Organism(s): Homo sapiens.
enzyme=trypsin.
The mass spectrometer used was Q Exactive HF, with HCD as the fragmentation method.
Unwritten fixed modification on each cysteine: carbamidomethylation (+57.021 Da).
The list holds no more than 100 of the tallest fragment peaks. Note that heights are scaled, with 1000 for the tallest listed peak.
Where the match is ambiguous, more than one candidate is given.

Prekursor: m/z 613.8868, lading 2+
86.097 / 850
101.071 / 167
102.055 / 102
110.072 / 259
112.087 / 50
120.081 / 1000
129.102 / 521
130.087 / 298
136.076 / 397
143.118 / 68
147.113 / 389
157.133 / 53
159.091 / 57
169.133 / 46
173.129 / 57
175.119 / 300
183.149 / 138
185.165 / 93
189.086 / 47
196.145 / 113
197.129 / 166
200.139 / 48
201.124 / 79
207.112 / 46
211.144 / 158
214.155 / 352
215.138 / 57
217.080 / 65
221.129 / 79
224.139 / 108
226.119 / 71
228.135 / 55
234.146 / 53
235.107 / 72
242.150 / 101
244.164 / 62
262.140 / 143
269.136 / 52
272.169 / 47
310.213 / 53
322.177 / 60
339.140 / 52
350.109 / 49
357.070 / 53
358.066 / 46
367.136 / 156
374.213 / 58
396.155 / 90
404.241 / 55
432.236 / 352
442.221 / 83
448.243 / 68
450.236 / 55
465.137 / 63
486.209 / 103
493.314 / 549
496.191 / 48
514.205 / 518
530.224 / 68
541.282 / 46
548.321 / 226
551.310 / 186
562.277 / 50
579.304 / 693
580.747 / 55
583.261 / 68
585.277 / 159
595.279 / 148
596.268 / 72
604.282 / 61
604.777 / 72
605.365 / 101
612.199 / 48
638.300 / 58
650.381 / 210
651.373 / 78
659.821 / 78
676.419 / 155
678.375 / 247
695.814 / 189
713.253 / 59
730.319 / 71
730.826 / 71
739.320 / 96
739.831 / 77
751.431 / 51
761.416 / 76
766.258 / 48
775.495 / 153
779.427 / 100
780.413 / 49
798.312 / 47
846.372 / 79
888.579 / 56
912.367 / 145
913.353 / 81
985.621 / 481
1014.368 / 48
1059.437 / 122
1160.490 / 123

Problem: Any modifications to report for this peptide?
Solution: No modifications to list.

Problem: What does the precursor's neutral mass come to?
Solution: Take the m/z, subtract 1.00728, multiply what remains by 2, and you get 1225.759 Da.

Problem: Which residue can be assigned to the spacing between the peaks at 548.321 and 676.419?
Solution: They sit 128.098 apart, and that matches lysine (K) (residue mass 128.095).

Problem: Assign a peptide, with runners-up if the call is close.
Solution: QLPLVKPYLR
ID confidence: 99%

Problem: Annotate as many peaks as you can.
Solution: 175.119 (y1), 548.321 (y4), 676.419 (y5), 985.621 (y8), 493.314 (y8(2+)), 242.150 (b2), 224.139 (b2-18), 322.177 (b3-17), 101.071 (a1), 214.155 (a2), 310.213 (int PLV), 86.097 (immonium L/I), 112.087 (immonium R-17), 136.076 (immonium Y)

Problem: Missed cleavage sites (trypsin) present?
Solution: No.